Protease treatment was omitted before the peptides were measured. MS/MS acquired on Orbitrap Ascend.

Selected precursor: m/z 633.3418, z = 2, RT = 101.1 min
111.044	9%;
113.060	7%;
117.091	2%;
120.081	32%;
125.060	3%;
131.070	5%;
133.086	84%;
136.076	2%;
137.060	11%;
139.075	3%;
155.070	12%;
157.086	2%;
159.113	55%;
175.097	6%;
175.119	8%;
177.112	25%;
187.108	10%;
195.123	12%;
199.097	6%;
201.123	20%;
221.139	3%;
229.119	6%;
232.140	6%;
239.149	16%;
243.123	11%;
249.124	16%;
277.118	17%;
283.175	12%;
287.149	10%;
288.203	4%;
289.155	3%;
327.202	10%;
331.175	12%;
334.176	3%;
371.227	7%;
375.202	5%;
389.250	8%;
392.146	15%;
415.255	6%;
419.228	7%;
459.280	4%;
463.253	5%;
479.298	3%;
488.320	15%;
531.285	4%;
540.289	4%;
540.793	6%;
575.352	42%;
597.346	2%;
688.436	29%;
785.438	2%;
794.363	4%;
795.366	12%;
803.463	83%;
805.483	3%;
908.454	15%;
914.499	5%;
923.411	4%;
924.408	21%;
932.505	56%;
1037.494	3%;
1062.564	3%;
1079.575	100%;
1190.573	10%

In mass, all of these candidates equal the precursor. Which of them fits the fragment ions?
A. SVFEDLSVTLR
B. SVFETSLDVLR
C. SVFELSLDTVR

Select A (SVFEDLSVTLR).

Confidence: 99%
Assignments:
imm(F) 120.08
a2 159.11
y1 175.12
b2 187.11
internal-LS 201.12
internal-DL 229.12
internal-FE-CO 249.12
internal-FE 277.12
y2 288.20
b3 334.18
y3 389.25
internal-FED 392.15
y4 488.32
y9-H2O^2 531.29
y9^2 540.29
y5 575.35
y6 688.44
y7 803.46
y8-H2O 914.50
y8 932.51
y9 1079.58